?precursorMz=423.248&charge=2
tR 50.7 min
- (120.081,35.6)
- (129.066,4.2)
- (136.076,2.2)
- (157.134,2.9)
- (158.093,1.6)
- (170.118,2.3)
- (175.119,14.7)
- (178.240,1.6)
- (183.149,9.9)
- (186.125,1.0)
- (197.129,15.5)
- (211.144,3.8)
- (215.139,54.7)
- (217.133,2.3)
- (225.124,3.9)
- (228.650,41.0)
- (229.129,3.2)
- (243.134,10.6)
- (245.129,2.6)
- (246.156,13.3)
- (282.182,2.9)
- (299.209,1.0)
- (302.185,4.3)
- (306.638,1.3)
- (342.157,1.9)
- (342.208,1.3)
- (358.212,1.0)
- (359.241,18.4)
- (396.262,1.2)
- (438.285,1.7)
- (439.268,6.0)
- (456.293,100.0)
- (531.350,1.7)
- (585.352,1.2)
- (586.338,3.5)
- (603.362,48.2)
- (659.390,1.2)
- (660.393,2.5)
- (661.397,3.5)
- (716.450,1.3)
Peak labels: 175.12 (y1), 246.16 (y2), 359.24 (y3), 456.29 (y4), 228.65 (y4^2), 603.36 (y5), 302.19 (y5^2), 716.45 (y6), 243.13 (b2), 158.09 (y1-NH3), 229.13 (y2-NH3), 438.29 (y4-H2O), 439.27 (y4-NH3), 586.34 (y5-NH3), 225.12 (b2-H2O), 215.14 (a2), 183.15 (internal PI-CO), 211.14 (internal PI), 217.13 (internal FP-CO), 245.13 (internal FP), 282.18 (internal PIA), 358.21 (internal IFP), 120.08 (immonium F)
Call: EIFPIAR, very high, 99%
Modifications: none
Formula: C40H64N10O10
Calculated monoisotopic mass: 844.4807 Da
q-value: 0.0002
Residues whose order the peaks leave open: none

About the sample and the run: The sample was taken from Moorella thermoacetica ATCC 39073. Conditions of this sample: strain: ATCC 39073. Protease: trypsin. MS/MS on Orbitrap Fusion Lumos, fragmentation by HCD.